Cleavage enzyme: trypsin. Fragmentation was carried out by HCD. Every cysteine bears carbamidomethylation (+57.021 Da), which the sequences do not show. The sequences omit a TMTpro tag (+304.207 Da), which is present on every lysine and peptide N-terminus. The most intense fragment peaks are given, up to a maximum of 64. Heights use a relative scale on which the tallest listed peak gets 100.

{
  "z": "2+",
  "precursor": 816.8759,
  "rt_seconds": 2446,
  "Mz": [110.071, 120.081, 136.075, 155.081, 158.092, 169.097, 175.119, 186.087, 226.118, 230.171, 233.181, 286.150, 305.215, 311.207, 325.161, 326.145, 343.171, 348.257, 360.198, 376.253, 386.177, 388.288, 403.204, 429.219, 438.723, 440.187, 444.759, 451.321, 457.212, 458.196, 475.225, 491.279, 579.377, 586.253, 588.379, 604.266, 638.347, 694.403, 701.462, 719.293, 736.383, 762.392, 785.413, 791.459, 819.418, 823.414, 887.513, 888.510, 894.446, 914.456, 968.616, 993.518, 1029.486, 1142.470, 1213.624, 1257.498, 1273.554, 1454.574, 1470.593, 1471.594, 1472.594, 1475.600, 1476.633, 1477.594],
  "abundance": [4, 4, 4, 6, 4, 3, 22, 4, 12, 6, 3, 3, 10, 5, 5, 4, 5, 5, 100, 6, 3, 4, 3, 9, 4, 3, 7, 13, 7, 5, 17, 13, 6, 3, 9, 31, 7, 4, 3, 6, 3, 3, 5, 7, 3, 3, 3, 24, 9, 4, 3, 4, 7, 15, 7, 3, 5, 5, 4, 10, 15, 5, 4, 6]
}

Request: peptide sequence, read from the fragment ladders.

Neutral mass 1631.737 Da (precursor m/z 816.8759, 2+).

Here is the y series, read from the C-terminus and starting from water plus a proton (19.018):
y1 175.119: +156.101 = R
y3 360.198: +185.079 = a gap that could be A + N, or G + Q
y4 475.225: +115.027 = perhaps D
y5 604.266: +129.041 = E
y6 719.293: +115.027 = D
y 1142.470: +423.177 = a gap that this step does not resolve
y 1257.498: +115.028 = D
Mass difference, last y ion to MH+: 375.25 = A with the terminal +304.21

b series, read from the N-terminus, beginning at a proton (1.007):
b1 376.253: +375.246 = A with the terminal +304.21
b2 491.279: +115.026 = D
b3 638.347: +147.068 = F
b4 785.413: +147.066 = F
b5 914.456: +129.043 = E
b6 1029.486: +115.030 = D
b8 1273.554: +244.068 = a gap that could be D + E
Whole peptide (MH+, less water) minus the last b ion: 341.18 = a gap that this step does not resolve

What the steps support is ADFFEDE[gap 115.027][gap 185.079]R; they leave the rest open.

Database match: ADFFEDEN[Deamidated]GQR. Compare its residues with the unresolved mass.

115.027 = N[Deamidated] (calculated 115.027)
185.079 = GQ (calculated 185.080)
Its calculated mass is 1631.739 Da, and the precursor gives 1631.737.

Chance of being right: 99%
Peak identities: 175.119 = y1, 360.198 = y3, 475.225 = y4, 604.266 = y5, 719.293 = y6, 1142.470 = y9, 1257.498 = y10, 376.253 = b1, 491.279 = b2, 638.347 = b3, 785.413 = b4, 914.456 = b5, 1029.486 = b6, 1273.554 = b8, 158.092 = y1-NH3, 286.150 = y2-NH3, 343.171 = y3-NH3, 457.212 = y4-H2O, 458.196 = y4-NH3, 586.253 = y5-H2O, 348.257 = a1, 186.087 = int. GQ, 120.081 = imm(F), 305.215 = whole tag